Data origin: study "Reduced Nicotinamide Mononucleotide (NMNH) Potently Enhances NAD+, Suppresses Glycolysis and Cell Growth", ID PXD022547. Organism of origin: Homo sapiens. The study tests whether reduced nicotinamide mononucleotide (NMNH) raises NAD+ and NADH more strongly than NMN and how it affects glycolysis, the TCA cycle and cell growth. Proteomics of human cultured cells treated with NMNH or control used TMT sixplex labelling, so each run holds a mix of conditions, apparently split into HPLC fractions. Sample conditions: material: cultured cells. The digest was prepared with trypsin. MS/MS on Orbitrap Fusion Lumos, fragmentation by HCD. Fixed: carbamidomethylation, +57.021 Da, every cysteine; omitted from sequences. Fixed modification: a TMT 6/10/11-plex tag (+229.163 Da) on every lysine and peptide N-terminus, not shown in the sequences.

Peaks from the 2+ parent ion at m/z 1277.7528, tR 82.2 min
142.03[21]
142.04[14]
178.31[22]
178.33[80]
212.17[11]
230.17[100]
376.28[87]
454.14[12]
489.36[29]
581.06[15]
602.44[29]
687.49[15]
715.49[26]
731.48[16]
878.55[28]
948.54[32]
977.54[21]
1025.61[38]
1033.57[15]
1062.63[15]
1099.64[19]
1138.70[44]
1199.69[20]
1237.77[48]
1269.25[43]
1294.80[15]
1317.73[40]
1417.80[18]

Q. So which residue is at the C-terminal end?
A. Lysine (K)

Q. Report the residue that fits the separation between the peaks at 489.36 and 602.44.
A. The separation is 113.08, consistent with leucine or isoleucine (L/I) at residue mass 113.08.

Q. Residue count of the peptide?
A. 17 residues.

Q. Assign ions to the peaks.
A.
230.17	tag ion
376.28	y1
1237.77	b6
1138.70	b5
1269.25	parent-17^2
1317.73	y11
1025.61	b4
948.54	y6
489.36	y2
602.44	y3
878.55	b3
715.49	b2
731.48	y4
687.49	a2
1033.57	b15^2
1294.80	b7

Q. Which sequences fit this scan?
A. {"QKYFLVGAGAIGCELLK": 0.99}

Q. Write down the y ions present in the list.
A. y1, y2, y3, y4, y6 and y11.

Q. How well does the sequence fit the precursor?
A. The theoretical m/z is 1277.7553, which gives an error of -2.0 ppm.